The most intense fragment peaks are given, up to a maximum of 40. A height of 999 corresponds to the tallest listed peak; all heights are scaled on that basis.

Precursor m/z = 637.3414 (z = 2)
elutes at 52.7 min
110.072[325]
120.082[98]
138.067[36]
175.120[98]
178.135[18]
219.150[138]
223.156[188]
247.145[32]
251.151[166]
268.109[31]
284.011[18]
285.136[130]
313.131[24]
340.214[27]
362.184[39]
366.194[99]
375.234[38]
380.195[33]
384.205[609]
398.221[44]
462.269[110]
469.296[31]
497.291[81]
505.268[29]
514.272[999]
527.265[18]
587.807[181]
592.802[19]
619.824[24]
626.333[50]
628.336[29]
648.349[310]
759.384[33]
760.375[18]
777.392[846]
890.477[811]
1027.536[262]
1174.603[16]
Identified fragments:
imm. H 110.07
imm. F 120.08
y1+ 175.12
a2+ 219.15
HI-CO internal 223.16
b2+ 247.15
HI internal 251.15
FH internal 285.14
b3-H2O+ 366.19
y3+ 375.23
y6-H2O++ 380.20
b3+ 384.21
FHI internal 398.22
y4+ 462.27
a4+ 469.30
b4+ 497.29
y8-H2O++ 505.27
y8++ 514.27
FHIE internal 527.27
y9++ 587.81
b5+ 626.33
precursor-H2O++ 628.34
y5+ 648.35
y6-H2O+ 759.38
y6+ 777.39
y7+ 890.48
y8+ 1027.54
y9+ 1174.60
Top candidate: VFHIEWSSIR (confidence 0.99)
Monoisotopic mass: 1272.6615 Da
Matched intensity: 96%
Cleavages seen: 8 of 9
Precursor neutral mass: 1272.668 Da
Residues the ladder does not order: S8-I9

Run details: Taxon: Homo sapiens. Acquired with HCD fragmentation.